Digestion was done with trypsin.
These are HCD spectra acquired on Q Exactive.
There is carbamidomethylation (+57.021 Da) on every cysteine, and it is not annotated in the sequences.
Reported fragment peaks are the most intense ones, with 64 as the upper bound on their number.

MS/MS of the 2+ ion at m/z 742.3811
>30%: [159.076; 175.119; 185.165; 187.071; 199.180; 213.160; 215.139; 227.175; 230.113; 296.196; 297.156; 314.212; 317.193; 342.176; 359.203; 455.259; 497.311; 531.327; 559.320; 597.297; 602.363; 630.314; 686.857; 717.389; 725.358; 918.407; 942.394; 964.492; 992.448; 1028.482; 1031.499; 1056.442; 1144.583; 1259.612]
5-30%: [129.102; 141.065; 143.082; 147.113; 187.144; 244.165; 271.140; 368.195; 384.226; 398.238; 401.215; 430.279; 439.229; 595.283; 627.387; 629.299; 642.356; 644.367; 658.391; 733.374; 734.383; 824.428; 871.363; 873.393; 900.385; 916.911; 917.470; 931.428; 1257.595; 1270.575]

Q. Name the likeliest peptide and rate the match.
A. LLTQGM(+15.99)VQGTTYR
Match confidence: 99%
Could also be: n/a

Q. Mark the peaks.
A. 175.119: y_1 +R, 439.229: y_3 +TY, 597.297: y_5 +GT, 725.358: y_6 +Q, 824.428: y_7 +V, 1028.482: y_9 +GM(+15.99), 1257.595: y_11 +TQ, 629.299: y_11++, 227.175: b_2 +LL, 199.180: a_2, 733.374: precursor-H2O++

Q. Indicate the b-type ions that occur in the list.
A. b2.